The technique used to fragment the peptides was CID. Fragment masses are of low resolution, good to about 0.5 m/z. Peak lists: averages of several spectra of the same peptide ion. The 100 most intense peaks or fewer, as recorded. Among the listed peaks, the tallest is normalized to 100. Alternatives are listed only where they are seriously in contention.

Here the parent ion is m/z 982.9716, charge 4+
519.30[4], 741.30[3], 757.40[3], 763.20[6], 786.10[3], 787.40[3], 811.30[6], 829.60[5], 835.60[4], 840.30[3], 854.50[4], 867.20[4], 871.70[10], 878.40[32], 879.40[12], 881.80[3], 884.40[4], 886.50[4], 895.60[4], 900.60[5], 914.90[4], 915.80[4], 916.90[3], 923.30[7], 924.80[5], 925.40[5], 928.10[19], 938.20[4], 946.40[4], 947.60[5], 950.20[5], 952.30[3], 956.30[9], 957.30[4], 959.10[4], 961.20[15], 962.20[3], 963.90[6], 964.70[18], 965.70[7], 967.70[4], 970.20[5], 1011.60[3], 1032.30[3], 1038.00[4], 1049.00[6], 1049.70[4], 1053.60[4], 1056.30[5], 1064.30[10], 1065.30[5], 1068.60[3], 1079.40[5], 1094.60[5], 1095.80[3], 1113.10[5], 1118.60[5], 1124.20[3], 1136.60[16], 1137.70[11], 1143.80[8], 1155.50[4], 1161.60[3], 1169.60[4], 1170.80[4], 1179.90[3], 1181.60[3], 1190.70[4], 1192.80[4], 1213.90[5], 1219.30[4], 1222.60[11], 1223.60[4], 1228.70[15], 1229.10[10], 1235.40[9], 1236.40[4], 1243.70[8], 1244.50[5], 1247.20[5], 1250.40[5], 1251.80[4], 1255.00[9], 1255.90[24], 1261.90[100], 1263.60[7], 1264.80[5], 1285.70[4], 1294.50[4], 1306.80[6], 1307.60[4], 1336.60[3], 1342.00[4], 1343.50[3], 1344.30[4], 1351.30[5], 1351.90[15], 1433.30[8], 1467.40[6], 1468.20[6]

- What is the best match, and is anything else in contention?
  DLSENLLVTVEKAEEALQNQNFTDYSVDDEC(+57.02)LVK (0.99)

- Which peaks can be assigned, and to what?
  519.30 y4, 763.20 y6, 878.40 y7, 1064.30 y9, 884.40 b8, 871.70 b16 2+, 928.10 b17 2+, 1351.90 b24 2+, 879.40 y7 isotope, 1065.30 y9 isotope

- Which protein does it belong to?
  Tetratricopeptide repeat protein 39B (Ttc39b, D3ZC96), residues 490 to 523.

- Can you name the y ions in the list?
  y4, y6, y7 and y9.

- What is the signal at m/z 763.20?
  m/z 763.20 = y6; the last 6 residues (DECLVK), charge 1+.

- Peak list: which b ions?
  b8, b16, b17 and b24.